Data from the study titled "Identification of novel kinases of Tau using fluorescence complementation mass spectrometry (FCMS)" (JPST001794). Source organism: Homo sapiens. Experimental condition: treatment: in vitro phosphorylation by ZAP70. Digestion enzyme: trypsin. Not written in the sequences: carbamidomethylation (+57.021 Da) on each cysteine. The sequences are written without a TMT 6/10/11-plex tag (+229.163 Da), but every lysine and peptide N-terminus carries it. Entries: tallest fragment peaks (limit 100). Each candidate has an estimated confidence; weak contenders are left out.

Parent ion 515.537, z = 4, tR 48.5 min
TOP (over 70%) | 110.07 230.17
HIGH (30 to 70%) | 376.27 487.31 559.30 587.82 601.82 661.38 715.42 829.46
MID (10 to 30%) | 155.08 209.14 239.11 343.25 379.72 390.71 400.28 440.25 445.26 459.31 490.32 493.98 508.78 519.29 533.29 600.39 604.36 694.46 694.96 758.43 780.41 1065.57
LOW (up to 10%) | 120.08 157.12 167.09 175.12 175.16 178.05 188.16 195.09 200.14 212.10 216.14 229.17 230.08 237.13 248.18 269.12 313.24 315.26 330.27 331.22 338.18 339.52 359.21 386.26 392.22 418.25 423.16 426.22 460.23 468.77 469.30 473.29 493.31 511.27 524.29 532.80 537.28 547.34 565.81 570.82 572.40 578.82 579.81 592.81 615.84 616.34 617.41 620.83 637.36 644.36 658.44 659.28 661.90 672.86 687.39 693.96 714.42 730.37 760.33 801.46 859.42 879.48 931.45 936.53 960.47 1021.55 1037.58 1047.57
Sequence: unidentified
Precursor neutral mass: 2058.119 Da